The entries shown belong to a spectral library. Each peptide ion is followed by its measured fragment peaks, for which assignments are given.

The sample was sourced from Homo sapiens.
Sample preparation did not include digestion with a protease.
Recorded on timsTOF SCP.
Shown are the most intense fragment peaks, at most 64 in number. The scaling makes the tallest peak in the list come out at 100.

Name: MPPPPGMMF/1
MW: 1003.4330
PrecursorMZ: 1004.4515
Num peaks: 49
277.120 1
278.155 2
326.154 8 b3
334.140 1
349.181 2 int. PPPG
383.172 2 int. PPGM
395.216 1 a4
398.286 2
423.209 3 b4
429.178 2
441.298 2
480.226 1 int. PPPGM
520.256 2 b5
561.239 1
564.303 1
575.902 1
577.279 2 b6
582.239 6 y5
583.259 2
611.272 4 int. PPPGMM
617.236 1
620.250 1
629.256 1
633.154 1
633.324 2
643.293 1
658.370 1
678.143 1
679.295 44 y6
698.274 2
701.289 1
707.276 1
708.320 7 b7
724.413 2
725.318 1
740.214 2
754.372 1
776.348 100 y7
839.348 5 b8
873.402 32 y8
905.454 1
942.373 4
960.383 2
976.436 1
985.503 3
987.435 2
988.515 4
1006.341 1
1006.506 2
Probability: 99%

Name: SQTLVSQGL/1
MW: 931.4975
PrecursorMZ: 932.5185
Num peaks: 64
296.198 4 int. TLV-H2O
299.139 21
314.209 5 int. TLV
317.149 19 b3
351.168 4
359.176 3
372.194 4 int. VSQG
383.233 6
384.225 3
386.207 7 y4-H2O
398.205 4
404.217 10 y4
412.221 30 b4-H2O
423.220 7
430.231 37 b4
456.265 11
467.261 6
483.297 5
484.273 4
494.260 5
496.231 10
501.303 28 a5
503.282 34 y5
510.250 6
511.284 29 b5-H2O
514.225 4
524.271 6
529.299 76 b5
532.267 7
542.285 5
569.311 4
573.328 6
580.302 8
586.317 4
589.312 4
592.280 4
598.323 16 b6-H2O
609.303 8
615.339 3
616.333 37 b6
627.314 4
628.308 8
632.316 4
633.357 5
645.313 3
652.373 3
664.342 4
670.377 100
673.358 7
690.337 6
708.371 4
709.368 7
717.414 10 y7
726.373 17 b7-H2O
728.376 5
744.394 21 b7
766.376 4
769.370 4
784.429 8
801.412 21 b8
896.483 5
904.468 8
914.463 4
915.486 23 p-NH3
Probability: 99%

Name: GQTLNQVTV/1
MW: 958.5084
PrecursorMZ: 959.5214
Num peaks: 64
287.142 11 b3
329.186 8 int. TLN
339.141 14
342.177 15 int. NQV
354.214 15
360.230 7
396.193 13
414.239 8
419.158 11
429.251 12 y4-NH3
447.265 9
455.265 9 int. LNQV
468.245 13
472.291 8
479.236 16
496.253 8 b5-H2O
512.301 7
514.264 20 b5
521.282 8
531.285 10
543.289 9 y5-NH3
560.303 11 y5
570.291 17
580.267 9
593.296 24
596.337 15
607.285 37
624.314 18 b6-H2O
625.299 32 b6-NH3
630.355 10
638.275 9
639.346 9
642.321 39 b6
646.321 11
648.336 15
657.359 9
662.331 8
675.350 7
685.379 11
689.336 14
696.361 21
707.336 39
713.279 15
713.398 34 a7
723.382 12 b7-H2O
724.366 32 b7-NH3
728.239 8
730.343 13
733.280 14
741.395 100 b7
760.428 7
774.453 9 y7
807.395 9
815.474 14
820.423 8
824.407 16 b8-H2O
829.399 12
831.410 10
842.435 27 b8
853.483 8
896.499 15
898.362 11
930.474 13
942.503 45 p-NH3
Probability: 95%

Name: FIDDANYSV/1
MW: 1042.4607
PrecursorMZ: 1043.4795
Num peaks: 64
250.121 12
302.110 22
351.209 18
371.126 9
376.190 18 b3
415.184 18 int. IDDA
416.144 55 int. DDAN
431.161 9
436.187 11 int. ANYS
446.204 26
447.160 11
449.169 48
464.178 27 int. DANY
473.209 21 b4-H2O
479.193 11
482.222 9 y4
484.205 11
491.216 69 b4
512.193 10
517.210 17
529.226 11
534.183 26
534.257 37 a5
539.263 11
544.163 22
544.240 10 b5-H2O
546.186 14
551.208 30
560.237 14
562.175 16
562.253 81 b5
563.217 27
579.206 72
587.279 26
609.303 10
613.257 18
631.269 52
648.300 13 a6
649.213 19
650.258 12
653.287 12
658.286 16 b6-H2O
659.270 48 b6-NH3
663.247 14
666.228 17
676.296 96 b6
680.287 31
681.263 15
692.292 39
707.313 12
709.262 17
726.282 23
766.288 10 y7-NH3
776.318 10
783.306 9 y7
794.340 57
795.326 17
811.363 48 a7
822.334 33 b7-NH3
839.358 100 b7
891.357 16
908.387 27 b8-H2O
926.403 18 b8
1026.462 18 p-NH3
Probability: 99%

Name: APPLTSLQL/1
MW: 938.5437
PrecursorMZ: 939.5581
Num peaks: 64
210.138 8
228.126 11
251.153 9
308.199 16 int. PPL
324.185 8
351.243 10 a4
362.230 7
365.236 9
379.237 17 b4
381.217 15
382.213 8
408.188 11
409.247 35 int. PPLT
430.231 12 int. TSLQ
451.108 8
462.272 19 b5-H2O
471.327 7
479.271 12
480.283 28 b5
484.316 13
494.292 13
496.283 13 int. PPLTS
511.325 10
515.291 9
540.324 8
549.305 36 b6-H2O
558.300 7
566.332 7
567.313 20 b6
569.329 12
586.229 8
591.350 12
599.372 9
600.354 17
609.363 7 int. PPLTSL
615.349 8
634.397 7
635.395 12
640.371 26 int. PLTSLQ
652.406 29 a7
662.391 100 b7-H2O
678.361 7
680.400 84 b7
685.338 9
697.423 8
711.396 9
728.382 7
740.450 9
753.444 12 y7-H2O
762.419 9
771.465 13 y7
772.463 25
780.460 16 a8
791.429 15 b8-NH3
808.459 86 b8
826.465 35
839.501 12
850.501 10 y8-H2O
868.520 99 y8
894.467 10
910.189 9
920.508 8
922.486 7
923.550 17
Probability: 99%